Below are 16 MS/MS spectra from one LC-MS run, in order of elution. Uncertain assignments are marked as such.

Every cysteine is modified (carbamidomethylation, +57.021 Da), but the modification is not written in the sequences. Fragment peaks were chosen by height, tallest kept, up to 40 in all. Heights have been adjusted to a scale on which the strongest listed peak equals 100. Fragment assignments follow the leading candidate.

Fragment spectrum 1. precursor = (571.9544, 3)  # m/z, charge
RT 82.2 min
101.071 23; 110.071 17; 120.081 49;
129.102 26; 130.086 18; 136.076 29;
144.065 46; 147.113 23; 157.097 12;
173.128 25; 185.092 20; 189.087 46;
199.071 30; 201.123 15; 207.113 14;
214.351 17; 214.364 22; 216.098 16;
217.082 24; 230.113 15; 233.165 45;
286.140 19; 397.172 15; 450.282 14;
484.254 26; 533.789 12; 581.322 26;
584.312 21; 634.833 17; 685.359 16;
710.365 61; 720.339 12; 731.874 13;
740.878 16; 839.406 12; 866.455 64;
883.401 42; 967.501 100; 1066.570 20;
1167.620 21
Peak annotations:
147.11 → y1 +K
450.28 → y3 +FR
581.32 → y4 +M
710.37 → y5 +E
866.46 → y7 +GV
967.50 → y8 +T
484.25 → y8²⁺
1066.57 → y9 +V
533.79 → y9²⁺
1167.62 → y10 +T
584.31 → y10²⁺
634.83 → y11²⁺ +T
129.10 → y1-H2O
130.09 → y1-NH3
157.10 → internal GV
173.13 → internal TV-CO
189.09 → internal ST
201.12 → internal TV
216.10 → internal QS
286.14 → internal GVE
101.07 → Imm-Q
120.08 → Imm-F
Leading candidate: DNQSTTVTGVEMFRK at M+1
ID confidence: fairly high, 85%
Close rivals: DN[+0.9840]QSTTVTGVEMFRK - very low, 5%
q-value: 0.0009 | Residues the ladder does not order: D1-S4, G9-V10, F13-R14

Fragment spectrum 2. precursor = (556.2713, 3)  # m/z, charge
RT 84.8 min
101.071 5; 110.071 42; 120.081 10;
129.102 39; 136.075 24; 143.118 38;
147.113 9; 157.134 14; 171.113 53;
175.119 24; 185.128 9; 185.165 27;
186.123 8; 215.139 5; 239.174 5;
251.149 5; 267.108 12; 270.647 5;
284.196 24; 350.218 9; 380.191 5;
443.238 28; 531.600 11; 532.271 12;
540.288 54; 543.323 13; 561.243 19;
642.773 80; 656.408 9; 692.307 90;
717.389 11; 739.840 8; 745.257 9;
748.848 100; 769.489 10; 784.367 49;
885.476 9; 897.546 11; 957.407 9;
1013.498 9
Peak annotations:
175.12 → y1 +R
443.24 → y4 +PGN
540.29 → y5 +P
270.65 → y5²⁺
561.24 → y10²⁺
642.77 → y11²⁺ +Y
692.31 → y12²⁺ +V
748.85 → y13²⁺ +L
784.37 → y14²⁺ +A
171.11 → b2 +VA
284.20 → b3 +L
739.84 → y13-H2O²⁺
143.12 → a2
157.13 → internal AL-CO
185.13 → internal AL
101.07 → Imm-Q
136.08 → Imm-Y
Leading candidate: VALVYGQMNEPPGNR and a sodium ion in place of a proton (+21.982 Da), position not fixed by the fragments
ID confidence: fairly high, 90%
Close rivals: none found

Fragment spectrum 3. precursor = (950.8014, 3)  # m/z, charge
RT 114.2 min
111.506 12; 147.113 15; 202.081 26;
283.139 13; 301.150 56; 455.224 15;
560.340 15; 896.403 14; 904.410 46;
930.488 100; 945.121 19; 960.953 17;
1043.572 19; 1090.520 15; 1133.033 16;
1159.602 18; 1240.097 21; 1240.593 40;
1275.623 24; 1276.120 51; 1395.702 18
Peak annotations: none
Leading candidate: unidentified

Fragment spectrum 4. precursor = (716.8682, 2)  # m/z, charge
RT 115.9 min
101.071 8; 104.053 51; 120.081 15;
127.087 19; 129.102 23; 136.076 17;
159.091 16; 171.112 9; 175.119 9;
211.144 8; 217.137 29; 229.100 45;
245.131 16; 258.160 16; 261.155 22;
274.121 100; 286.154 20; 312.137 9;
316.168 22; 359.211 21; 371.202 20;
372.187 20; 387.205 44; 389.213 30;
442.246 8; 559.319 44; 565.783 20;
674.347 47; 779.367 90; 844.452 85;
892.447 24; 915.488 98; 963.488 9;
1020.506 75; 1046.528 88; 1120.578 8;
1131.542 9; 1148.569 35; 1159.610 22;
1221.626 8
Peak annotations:
261.16 → y2 +NK
389.21 → y3 +Q
559.32 → y5 +GI
674.35 → y6 +D
844.45 → y8 +GL
915.49 → y9 +A
1046.53 → y10 +M
1159.61 → y11 +L
274.12 → b3 +AAM
387.21 → b4 +L
129.10 → y1-H2O
371.20 → y3-H2O
372.19 → y3-NH3
359.21 → a4
171.11 → internal GL
217.14 → internal ML-CO
245.13 → internal ML
316.17 → internal AML
101.07 → Imm-Q
104.05 → Imm-M
Leading candidate: AAMLMAGLDGIQNK
ID confidence: high, 99%
Close rivals: none found
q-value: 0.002 | Residues the ladder does not order: A1-M3, G7-L8, G10-I11, N13-K14

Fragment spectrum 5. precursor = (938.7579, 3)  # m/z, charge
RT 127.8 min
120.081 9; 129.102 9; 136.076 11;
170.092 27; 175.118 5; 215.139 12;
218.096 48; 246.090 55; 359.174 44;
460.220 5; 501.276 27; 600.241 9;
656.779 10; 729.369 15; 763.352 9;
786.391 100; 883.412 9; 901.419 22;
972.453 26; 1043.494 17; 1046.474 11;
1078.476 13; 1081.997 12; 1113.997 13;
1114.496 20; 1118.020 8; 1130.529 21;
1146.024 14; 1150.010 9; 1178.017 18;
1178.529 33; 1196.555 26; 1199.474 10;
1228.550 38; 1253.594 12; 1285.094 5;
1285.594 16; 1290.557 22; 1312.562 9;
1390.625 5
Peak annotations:
175.12 → y1 +R
501.28 → y4 +PQT
729.37 → y6 +PM
786.39 → y7 +G
901.42 → y8 +D
972.45 → y9 +A
1043.49 → y10 +A
1130.53 → y11 +S
1290.56 → y12 +C
1078.48 → y20²⁺
1114.00 → y21²⁺ +A
1178.02 → y23²⁺ +GA
1228.55 → y24²⁺ +T
1285.09 → y25²⁺ +I
246.09 → b2 +NM
359.17 → b3 +I
460.22 → b4 +T
1199.47 → b12
1312.56 → b13 +I
883.41 → y8-H2O
1046.47 → y20-CH4SO²⁺
1082.00 → y21-CH4SO²⁺
1146.02 → y23-CH4SO²⁺
1196.56 → y24-CH4SO²⁺
218.10 → a2
215.14 → internal IT
1114.50 → y21²⁺ isotope
1178.53 → y23²⁺ isotope
Leading candidate: NMITGAAQM[+15.9949]DGAILVCSAADGPMPQTR + a sodium ion in place of a proton (+21.982 Da) (site open)
ID confidence: fairly high, 90%
Close rivals: none found

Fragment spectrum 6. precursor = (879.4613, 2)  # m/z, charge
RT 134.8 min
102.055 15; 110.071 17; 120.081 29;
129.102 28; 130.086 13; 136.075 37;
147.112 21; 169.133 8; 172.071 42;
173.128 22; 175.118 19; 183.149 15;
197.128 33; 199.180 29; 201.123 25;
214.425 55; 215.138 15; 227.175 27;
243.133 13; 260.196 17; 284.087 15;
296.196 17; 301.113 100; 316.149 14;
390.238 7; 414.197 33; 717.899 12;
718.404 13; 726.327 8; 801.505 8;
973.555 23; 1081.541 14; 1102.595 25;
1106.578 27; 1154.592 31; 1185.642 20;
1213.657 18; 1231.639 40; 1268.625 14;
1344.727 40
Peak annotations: none
Leading candidate: no confident match

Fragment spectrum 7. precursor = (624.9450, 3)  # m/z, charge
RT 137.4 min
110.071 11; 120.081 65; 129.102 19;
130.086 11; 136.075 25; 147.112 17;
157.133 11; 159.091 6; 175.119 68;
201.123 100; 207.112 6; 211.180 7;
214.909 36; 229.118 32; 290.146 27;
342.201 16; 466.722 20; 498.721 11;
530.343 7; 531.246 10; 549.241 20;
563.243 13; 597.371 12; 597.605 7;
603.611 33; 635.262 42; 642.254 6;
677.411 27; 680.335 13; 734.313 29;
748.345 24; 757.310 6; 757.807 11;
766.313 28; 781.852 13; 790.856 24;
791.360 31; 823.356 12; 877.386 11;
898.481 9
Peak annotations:
175.12 → y1 +R
290.15 → y2 +D
635.26 → y5 +SEE
748.35 → y6 +L
877.39 → y7 +E
766.31 → y13²⁺
229.12 → b2 +DI
342.20 → b3 +I
734.31 → y13-CH4SO²⁺
757.31 → y13-H2O²⁺
757.81 → y13-NH3²⁺
201.12 → a2
603.61 → precursor-CH4SO³⁺
Leading candidate: DIIAILGM[+15.9949]DELSEEDR and a calcium ion in place of two protons (+37.947 Da), position not fixed by the fragments
ID confidence: low, 40%
Close rivals: none found

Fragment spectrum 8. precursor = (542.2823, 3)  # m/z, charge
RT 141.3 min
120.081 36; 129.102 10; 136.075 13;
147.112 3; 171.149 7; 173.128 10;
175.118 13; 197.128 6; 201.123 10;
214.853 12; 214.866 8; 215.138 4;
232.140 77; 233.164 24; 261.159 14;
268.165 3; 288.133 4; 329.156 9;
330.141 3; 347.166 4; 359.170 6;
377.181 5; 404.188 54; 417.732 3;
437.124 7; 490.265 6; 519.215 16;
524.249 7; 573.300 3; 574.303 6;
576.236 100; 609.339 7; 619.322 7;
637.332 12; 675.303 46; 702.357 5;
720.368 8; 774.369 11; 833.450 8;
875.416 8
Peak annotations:
175.12 → y1 +R
232.14 → y2 +G
347.17 → y3 +N[+0.9840]
404.19 → y4 +G
519.22 → y5 +D
576.24 → y6 +G
675.30 → y7 +V
774.37 → y8 +V
875.42 → y9 +T
261.16 → b2 +IF
637.33 → b6
329.16 → y3-H2O
330.14 → y3-NH3
619.32 → b6-H2O
833.45 → b8-H2O
233.16 → a2
609.34 → a6
173.13 → internal TV-CO
197.13 → internal LT-H2O
201.12 → internal TV
215.14 → internal LT
377.18 → internal GFTA
120.08 → Imm-F
Leading candidate: IFGFTALTVVGDGN[+0.9840]GR
ID confidence: high, 99%
Close rivals: none found
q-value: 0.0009 | Residues the ladder does not order: I1-F2, G3-A6

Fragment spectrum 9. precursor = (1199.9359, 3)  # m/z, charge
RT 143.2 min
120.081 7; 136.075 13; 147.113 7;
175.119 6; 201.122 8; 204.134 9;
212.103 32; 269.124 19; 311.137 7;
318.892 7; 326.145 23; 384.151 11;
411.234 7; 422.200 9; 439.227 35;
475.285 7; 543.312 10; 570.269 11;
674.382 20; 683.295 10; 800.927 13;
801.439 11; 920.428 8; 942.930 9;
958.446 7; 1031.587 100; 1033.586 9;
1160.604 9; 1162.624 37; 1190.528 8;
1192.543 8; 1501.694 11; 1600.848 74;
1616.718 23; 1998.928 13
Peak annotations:
147.11 → y1 +K
204.13 → y2 +G
475.29 → y5 +TAV
674.38 → y7 +AQ
1031.59 → y10 +PFI
1162.62 → y11 +M
1600.85 → y15
800.93 → y15²⁺
311.14 → b2 +YF
1501.69 → b15
1616.72 → b16 +D
942.93 → b19²⁺ +PNG
212.10 → internal NP
269.12 → internal PNG
326.15 → internal PNN
384.15 → internal DPNG
439.23 → internal IPNN
570.27 → internal PNNLM
120.08 → Imm-F
136.08 → Imm-Y
Leading candidate: YFNPVGAHASGTIGEDPNGIPNNLMPFIAQTAVGK
ID confidence: fairly high, 90%
Close rivals: none found
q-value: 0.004 | Residues the ladder does not order: Y1-F2, N3-E15, P17-G19, P21-L24, P26-I28, A29-Q30, T31-V33

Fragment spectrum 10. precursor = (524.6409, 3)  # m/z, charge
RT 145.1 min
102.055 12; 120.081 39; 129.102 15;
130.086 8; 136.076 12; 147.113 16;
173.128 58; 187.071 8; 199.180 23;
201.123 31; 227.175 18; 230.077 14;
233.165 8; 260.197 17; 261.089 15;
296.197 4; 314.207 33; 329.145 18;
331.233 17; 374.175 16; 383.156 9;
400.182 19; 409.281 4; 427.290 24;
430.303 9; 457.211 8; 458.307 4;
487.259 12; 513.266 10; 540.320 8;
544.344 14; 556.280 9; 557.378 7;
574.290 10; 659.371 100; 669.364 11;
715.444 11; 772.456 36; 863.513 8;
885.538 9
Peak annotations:
147.11 → y1 +K
260.20 → y2 +L
331.23 → y3 +A
430.30 → y4 +V
544.34 → y5 +N
659.37 → y6 +N[+0.9840]
772.46 → y7 +I
885.54 → y8 +L
201.12 → b2 +TV
314.21 → b3 +I
427.29 → b4 +I
129.10 → y1-H2O
130.09 → y1-NH3
296.20 → b3-H2O
409.28 → b4-H2O
540.32 → b5-H2O
669.36 → b6-H2O
173.13 → a2
199.18 → internal II-CO
227.18 → internal II
230.08 → internal N[+0.9840]N
261.09 → internal ME
329.15 → internal N[+0.9840]NV
374.18 → internal IME
400.18 → internal N[+0.9840]NVA
487.26 → internal IIME
102.06 → Imm-E
Leading candidate: TVIIMELIN[+0.9840]NVALK
ID confidence: fairly high, 95%
Close rivals: none found
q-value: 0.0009 | Residues the ladder does not order: T1-V2, M5-E6

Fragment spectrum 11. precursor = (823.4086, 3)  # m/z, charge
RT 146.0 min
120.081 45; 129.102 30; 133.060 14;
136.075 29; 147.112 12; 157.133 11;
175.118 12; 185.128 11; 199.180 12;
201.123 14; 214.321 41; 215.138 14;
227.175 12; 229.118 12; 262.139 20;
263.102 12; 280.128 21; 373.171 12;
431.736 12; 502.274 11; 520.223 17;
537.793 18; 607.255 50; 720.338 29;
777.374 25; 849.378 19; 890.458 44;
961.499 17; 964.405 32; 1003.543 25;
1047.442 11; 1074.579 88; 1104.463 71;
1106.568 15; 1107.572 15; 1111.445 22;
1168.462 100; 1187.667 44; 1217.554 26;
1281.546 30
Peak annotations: none
Leading candidate: not identified

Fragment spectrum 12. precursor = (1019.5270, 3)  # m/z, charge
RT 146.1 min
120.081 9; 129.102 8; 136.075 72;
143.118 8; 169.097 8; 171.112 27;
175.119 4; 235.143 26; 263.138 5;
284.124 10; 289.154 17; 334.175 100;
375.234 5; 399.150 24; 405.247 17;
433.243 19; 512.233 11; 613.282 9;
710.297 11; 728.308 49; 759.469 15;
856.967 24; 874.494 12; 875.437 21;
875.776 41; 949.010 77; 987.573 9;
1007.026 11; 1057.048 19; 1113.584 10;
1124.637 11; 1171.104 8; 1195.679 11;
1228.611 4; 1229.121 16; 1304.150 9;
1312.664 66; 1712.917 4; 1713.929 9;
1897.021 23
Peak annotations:
175.12 → y1 +R
375.23 → y3 +LS
759.47 → y7
874.49 → y8 +D
987.57 → y9 +L
1124.64 → y10 +H
1195.68 → y11 +A
1712.92 → y16
856.97 → y16²⁺
1897.02 → y18 +PS
949.01 → y18²⁺
1057.05 → y20²⁺ +TD
1113.58 → y21²⁺ +L
1171.10 → y22²⁺ +D
1228.61 → y23²⁺ +D
1312.66 → y25²⁺ +PA
171.11 → b2 +AV
334.18 → b3 +Y
433.24 → b4 +V
1304.15 → y25-NH3²⁺
143.12 → a2
405.25 → a4
169.10 → internal PA
235.14 → internal VY-CO
263.14 → internal VY
284.12 → internal PAD
399.15 → internal PADD
512.23 → internal PADDL
613.28 → internal PADDLT
120.08 → Imm-F
136.08 → Imm-Y
1713.93 → y16 isotope
Leading candidate: AVYVPADDLTDPSPATTFAHLDATLVLSR
ID confidence: high, 99%
Close rivals: none found
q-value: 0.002 | Residues the ladder does not order: A1-V2, P5-A6, T10-D11, P12-S13, P14-F18, A23-V26, L27-S28

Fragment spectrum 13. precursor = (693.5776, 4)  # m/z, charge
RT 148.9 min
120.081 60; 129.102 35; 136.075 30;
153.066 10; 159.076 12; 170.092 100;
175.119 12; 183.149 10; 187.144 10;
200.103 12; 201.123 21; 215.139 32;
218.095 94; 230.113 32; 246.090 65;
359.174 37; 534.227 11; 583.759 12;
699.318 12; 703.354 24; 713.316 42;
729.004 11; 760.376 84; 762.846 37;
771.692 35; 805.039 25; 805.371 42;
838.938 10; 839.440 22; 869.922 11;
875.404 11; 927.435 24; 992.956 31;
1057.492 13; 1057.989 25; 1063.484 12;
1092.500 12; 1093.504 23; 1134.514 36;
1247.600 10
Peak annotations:
175.12 → y1 +R
703.35 → y6
760.38 → y7 +G
875.40 → y8 +D
1063.48 → y10 +ST
1134.51 → y11 +A
1247.60 → y12 +I
927.44 → y18²⁺
992.96 → y19²⁺ +M
1092.50 → y21²⁺ +AQ
246.09 → b2 +NM
359.17 → b3 +I
218.10 → a2
200.10 → internal GAA
230.11 → internal TGA
Leading candidate: NMITGAAQMDGAILVIASTDGPMAQTR with a calcium ion in place of two protons (+37.947 Da) (unlocalised)
ID confidence: low, 40%
Close rivals: none found

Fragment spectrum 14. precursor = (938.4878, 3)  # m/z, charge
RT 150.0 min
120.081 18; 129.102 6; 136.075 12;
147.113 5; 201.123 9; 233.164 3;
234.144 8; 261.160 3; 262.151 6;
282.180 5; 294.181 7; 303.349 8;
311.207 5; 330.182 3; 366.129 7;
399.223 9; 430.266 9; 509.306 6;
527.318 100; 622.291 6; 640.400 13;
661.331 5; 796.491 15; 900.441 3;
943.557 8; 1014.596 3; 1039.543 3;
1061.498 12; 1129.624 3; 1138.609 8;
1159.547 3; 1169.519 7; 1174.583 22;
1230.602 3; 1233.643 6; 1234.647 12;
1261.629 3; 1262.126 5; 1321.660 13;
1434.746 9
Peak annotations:
147.11 → y1 +K
234.14 → y2 +S
430.27 → y4 +PV
527.32 → y5 +P
640.40 → y6 +I
796.49 → y8 +GV
943.56 → y9 +F
1014.60 → y10 +A
1129.62 → y11 +D
622.29 → b6
1061.50 → b10
1174.58 → b11 +I
1321.66 → b12 +F
661.33 → b12²⁺
1434.75 → b13 +L
900.44 → b16²⁺ +SYD
129.10 → y1-H2O
509.31 → y5-H2O
1039.54 → y19-NH3²⁺
201.12 → a2
233.16 → internal IF-CO
261.16 → internal IF
294.18 → internal PPV
366.13 → internal SYD
120.08 → Imm-F
136.08 → Imm-Y
Leading candidate: DLQAGHPNN[+0.9840]IIFLSYDAFGVIPPVSK
ID confidence: low, 50%
Close rivals: DLQAGHPN[+0.9840]NIIFLSYDAFGVIPPVSK - low, 45%

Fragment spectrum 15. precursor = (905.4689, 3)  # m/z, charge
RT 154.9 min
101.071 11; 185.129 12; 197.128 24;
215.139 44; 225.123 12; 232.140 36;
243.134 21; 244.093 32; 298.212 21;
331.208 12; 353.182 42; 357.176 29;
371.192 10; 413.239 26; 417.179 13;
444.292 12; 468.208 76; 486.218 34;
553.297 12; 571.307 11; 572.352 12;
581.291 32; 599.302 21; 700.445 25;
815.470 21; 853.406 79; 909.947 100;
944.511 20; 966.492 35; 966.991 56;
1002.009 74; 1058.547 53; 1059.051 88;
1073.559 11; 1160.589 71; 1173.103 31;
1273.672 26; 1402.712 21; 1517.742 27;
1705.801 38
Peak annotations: none
Leading candidate: unidentified

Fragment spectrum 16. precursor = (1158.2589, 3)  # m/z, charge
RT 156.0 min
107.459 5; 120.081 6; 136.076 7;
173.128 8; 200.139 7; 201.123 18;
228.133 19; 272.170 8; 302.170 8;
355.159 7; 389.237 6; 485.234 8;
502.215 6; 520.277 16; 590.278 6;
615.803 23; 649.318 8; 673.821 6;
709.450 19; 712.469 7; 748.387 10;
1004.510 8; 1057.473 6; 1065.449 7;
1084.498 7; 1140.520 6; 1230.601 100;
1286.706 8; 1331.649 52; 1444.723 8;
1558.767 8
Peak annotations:
389.24 → y3 +LEK
520.28 → y4 +M
649.32 → y5 +E
748.39 → y6 +V
1004.51 → y8 +QQ
1230.60 → y10 +PE
615.80 → y10²⁺
1331.65 → y11 +T
1444.72 → y12 +L
1558.77 → y13 +N
201.12 → b2 +SI
302.17 → b3 +T
590.28 → b6 +SNS
485.23 → b5-H2O
173.13 → a2
200.14 → internal LN-CO
228.13 → internal LN
355.16 → internal PEQ
Leading candidate: SITSNSGSADLLEALNINLNLTPEQQVEMLEK at M+1
ID confidence: fairly high, 90%
Close rivals: none found
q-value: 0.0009 | Residues the ladder does not order: S1-I2, S4-S6, G7-L19, P23-E24, L30-K32

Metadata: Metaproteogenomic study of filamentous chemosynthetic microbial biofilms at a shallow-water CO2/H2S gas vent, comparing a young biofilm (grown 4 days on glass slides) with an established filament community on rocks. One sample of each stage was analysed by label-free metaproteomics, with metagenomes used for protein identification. Sample conditions: organism: microbial mat metagenome (Epsilon- and Gammaproteobacteria); material: filamentous microbial biofilm; setting: shallow-water marine gas vent, about 3 m depth; extract: total protein, Laemmli buffer and urea, in-gel trypsin digest; method: label-free nanoLC-MS/MS, C18, Q Exactive HF, data-dependent acquisition. Digestion: trypsin.